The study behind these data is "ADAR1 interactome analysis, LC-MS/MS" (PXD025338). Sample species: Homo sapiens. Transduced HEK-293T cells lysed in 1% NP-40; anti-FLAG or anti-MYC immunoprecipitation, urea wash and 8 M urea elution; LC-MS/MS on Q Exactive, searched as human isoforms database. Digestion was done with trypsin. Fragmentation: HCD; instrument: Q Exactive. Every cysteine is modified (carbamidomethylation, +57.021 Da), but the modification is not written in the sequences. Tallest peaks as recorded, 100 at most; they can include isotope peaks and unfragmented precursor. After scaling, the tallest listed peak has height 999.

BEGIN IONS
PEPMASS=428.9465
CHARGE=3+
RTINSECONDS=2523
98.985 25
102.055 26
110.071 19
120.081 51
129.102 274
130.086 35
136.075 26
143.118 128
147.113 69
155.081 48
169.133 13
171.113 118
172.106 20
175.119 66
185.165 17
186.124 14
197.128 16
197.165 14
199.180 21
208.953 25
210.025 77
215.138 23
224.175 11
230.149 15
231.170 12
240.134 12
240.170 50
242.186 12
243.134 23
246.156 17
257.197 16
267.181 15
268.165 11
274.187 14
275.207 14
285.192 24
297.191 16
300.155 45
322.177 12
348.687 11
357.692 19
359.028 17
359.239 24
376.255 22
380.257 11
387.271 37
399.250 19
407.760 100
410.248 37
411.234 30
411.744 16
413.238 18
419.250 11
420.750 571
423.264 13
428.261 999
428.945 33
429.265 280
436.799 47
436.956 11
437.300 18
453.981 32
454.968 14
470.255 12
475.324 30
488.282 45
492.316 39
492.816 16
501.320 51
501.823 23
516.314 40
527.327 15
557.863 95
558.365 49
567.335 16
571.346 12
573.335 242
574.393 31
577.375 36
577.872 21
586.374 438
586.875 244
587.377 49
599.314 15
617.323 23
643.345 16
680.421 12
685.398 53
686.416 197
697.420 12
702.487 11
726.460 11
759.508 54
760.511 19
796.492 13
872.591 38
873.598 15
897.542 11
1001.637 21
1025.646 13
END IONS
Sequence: LGLELGKVVTKK (very high, 99%)
Monoisotopic mass: 1283.8177 Da; Error: -0.0 ppm; Cleavages seen: 11 of 11; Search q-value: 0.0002
Assignments:
- 102.055: Imm-E
- 129.102: y1-H2O
- 130.086: y1-NH3
- 143.118: a2
- 147.113: y1
- 171.113: b2
- 257.197: y2-H2O
- 275.207: y2
- 285.192: int. GKV
- 300.155: int. GLE
- 376.255: y3
- 380.257: y7++
- 413.238: b4
- 428.945: precursor+++
- 436.799: y8++
- 437.300: y8++ 13C
- 475.324: y4
- 492.316: y9-H2O++
- 492.816: y9-H2O++ 13C
- 501.320: y9++
- 501.823: y9++ 13C
- 557.863: y10++
- 558.365: y10++ 13C
- 574.393: y5
- 586.374: y11++
- 586.875: y11++ 13C
- 587.377: y11++ 13C2
- 702.487: y6
- 759.508: y7
- 760.511: y7 13C
- 872.591: y8
- 873.598: y8 13C
- 1001.637: y9